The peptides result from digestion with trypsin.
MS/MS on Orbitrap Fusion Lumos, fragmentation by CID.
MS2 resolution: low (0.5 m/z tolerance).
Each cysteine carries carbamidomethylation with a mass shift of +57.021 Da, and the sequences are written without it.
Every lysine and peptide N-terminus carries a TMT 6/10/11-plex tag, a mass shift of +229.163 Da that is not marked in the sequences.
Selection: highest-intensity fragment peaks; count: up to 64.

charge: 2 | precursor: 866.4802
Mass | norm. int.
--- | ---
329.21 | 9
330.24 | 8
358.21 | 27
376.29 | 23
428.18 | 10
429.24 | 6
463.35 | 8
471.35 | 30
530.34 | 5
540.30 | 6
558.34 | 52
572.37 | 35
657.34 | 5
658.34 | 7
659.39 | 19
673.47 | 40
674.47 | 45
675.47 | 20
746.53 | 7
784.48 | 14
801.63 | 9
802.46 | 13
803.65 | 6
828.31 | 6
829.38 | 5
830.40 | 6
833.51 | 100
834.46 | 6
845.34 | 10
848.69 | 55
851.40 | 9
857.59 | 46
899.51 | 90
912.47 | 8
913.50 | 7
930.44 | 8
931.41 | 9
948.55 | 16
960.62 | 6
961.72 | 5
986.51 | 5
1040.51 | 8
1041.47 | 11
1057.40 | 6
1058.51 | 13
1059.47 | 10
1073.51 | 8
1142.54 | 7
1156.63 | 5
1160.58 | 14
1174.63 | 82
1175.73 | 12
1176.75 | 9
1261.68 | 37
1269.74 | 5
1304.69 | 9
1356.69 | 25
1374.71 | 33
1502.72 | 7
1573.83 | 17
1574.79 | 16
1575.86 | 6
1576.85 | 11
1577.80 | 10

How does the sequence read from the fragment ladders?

Converting the precursor at m/z 866.4802 (2+) to neutral mass gives 1730.946 Da.

y series, read from the C-terminus, starting from water plus a proton (19.018):
y1 376.29: +357.27 = K(+229.16)
y3 572.37: +196.08 = a gap consistent with P + V
y4 659.39: +87.02 = S
y5 746.53: +87.14 = S
y6 833.51: +86.98 = S
y7 948.55: +115.04 = D
y9 1174.63: +226.08 = a gap consistent with E + P, or L/I + L/I
y10 1261.68: +87.05 = S
y11 1374.71: +113.03 = L/I
The whole peptide (MH+) lies 357.24 above the last y ion, matching Q with the terminal +229.16

b ladder from the N-terminus, baseline proton = 1.007:
b1 358.21: +357.20 = Q with the terminal +229.16
b2 471.35: +113.14 = L/I
b3 558.34: +86.99 = S
b5 784.48: +226.14 = a gap consistent with E + P, or L/I + L/I
b6 899.51: +115.03 = D
b7 986.51: +87.00 = S
b8 1073.51: +87.00 = S
b9 1160.58: +87.07 = S
b11 1356.69: +196.11 = a gap consistent with P + V
MH+ less water exceeds the last b ion by 357.25, corresponding to K(+229.16)

So far the sequence reads QLS[226.14]DSSS[196.11]K, with masses in place of the unread parts. Mass does not tell L from I, so L stands for either.

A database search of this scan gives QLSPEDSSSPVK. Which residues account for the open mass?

Gap 226.14 -> PE (226.095)
Gap 196.11 -> PV (196.121)
Its calculated mass is 1730.946 Da, and the precursor gives 1730.946.

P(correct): 99%
Matched peaks:
y1: 376.29
y3: 572.37
y4: 659.39
y5: 746.53
y6: 833.51
y7: 948.55
y9: 1174.63
y10: 1261.68
y11: 1374.71
b1: 358.21
b2: 471.35
b3: 558.34
b5: 784.48
b6: 899.51
b7: 986.51
b8: 1073.51
b9: 1160.58
b11: 1356.69
y7-H2O: 930.44
y7-NH3: 931.41
y9-H2O: 1156.63
b3-H2O: 540.30
b9-H2O: 1142.54
a3: 530.34
parent-H2O++: 857.59
y6 isotope: 834.46
y9 isotope: 1175.73